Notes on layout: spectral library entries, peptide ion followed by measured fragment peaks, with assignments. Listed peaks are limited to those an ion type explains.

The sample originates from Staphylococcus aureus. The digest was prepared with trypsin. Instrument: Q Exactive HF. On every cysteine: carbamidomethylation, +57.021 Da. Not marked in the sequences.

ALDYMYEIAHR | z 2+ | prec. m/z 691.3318
104.05	7	Imm-M
110.07	24	Imm-H
136.08	52	Imm-Y
157.13	100	a2
158.09	6	y1-NH3
175.12	59	y1
185.13	56	b2
209.10	10	int(AH)
229.12	17	int(LD)
251.10	37	int(DY-CO)
267.12	19	int(YM-CO)
279.10	22	int(DY)
293.11	8	int(YE)
295.11	13	int(YM)
295.15	14	y2-NH3
300.16	76	b3
312.18	16	y2
366.19	11	y3-NH3
383.21	28	y3
392.18	6	int(LDY)
410.14	10	int(DYM)
424.15	7	int(MYE)
435.22	10	a4
463.22	5	b4
479.27	5	y4-NH3
496.30	41	y4
625.34	42	y5
771.38	6	y6-NH3
788.40	88	y6
902.42	4	y7-NH3
919.45	55	y7
1082.51	27	y8
1197.54	29	y9
How sure: 99%